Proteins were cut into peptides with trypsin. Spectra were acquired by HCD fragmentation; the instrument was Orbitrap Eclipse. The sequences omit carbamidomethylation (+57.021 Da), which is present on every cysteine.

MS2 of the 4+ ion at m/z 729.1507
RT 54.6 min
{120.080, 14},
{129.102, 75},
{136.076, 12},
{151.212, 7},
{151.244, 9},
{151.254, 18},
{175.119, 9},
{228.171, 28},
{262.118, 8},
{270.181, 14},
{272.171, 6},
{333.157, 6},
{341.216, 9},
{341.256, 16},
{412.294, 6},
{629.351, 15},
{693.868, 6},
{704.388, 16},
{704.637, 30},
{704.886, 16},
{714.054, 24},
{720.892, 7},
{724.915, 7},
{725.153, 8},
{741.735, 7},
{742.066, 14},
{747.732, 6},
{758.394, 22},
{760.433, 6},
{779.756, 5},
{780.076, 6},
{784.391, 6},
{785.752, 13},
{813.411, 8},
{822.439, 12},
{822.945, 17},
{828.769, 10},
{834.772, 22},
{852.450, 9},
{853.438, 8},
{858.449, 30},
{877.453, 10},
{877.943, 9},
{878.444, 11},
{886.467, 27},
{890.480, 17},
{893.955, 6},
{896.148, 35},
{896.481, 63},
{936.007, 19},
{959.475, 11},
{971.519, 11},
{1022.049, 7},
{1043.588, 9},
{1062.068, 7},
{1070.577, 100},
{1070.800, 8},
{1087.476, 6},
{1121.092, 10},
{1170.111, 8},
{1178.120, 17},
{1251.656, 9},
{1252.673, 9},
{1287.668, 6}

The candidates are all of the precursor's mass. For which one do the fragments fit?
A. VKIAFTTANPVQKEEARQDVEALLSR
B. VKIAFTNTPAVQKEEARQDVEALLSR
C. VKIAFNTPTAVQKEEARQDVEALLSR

C, which is VKIAFNTPTAVQKEEARQDVEALLSR.

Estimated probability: 0.99
Fragment matches: F immonium 120.080, y1 175.119, b2 228.171, int FN 262.118, int AFN 333.157, b3 341.256, b4 412.294, y11 2+ 629.351, y12 2+ 693.868, y25 4+ 704.388, y25 4+ M+1 704.637, y25 4+ M+2 704.886, y19 3+ 714.054, y20 3+ 747.732, y13 2+ 758.394, b21 3+ 785.752, y14 2+ 822.439, y14 2+ M+1 822.945, y22 3+ 834.772, y23 3+ 858.449, y15-H2O 2+ 877.453, y15-NH3 2+ 877.943, y15-NH3 2+ M+1 878.444, y15 2+ 886.467, y24 3+ 896.148, y24 3+ M+1 896.481, y16 2+ 936.007, y17 2+ 971.519, y18 2+ 1022.049, b10 1043.588, y19-NH3 2+ 1062.068, y19 2+ 1070.577, y20 2+ 1121.092, b21 2+ 1178.120, y22 2+ 1251.656